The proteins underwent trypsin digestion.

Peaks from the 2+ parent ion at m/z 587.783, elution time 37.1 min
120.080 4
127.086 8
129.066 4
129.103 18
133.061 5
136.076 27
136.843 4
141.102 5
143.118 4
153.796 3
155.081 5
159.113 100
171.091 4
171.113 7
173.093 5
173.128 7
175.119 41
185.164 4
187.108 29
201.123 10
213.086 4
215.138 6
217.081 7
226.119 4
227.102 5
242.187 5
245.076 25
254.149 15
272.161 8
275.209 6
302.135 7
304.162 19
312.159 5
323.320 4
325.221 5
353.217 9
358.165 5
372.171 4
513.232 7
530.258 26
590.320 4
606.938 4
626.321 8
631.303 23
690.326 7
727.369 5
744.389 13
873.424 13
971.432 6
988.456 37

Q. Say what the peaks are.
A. 159.113 is a(2), 175.119 is y(1), 988.456 is y(8), 187.108 is b(2), 530.258 is y(4), 245.076 is internal DE, 631.303 is y(5), 304.162 is y(2), 744.389 is y(6), 873.424 is y(7), 302.135 is b(3), 513.232 is y(4)-17, 217.081 is internal DE-28, 215.138 is internal LT, 971.432 is y(8)-17, 227.102 is internal PE, 727.369 is y(6)-17

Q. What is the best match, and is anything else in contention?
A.
1. SVDELTPEER (very high, 99%)

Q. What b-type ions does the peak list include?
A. b2 and b3.

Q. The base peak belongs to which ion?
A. m/z 159.113 represents a(2), namely the first 2 residues (SV), charge 1+, minus CO.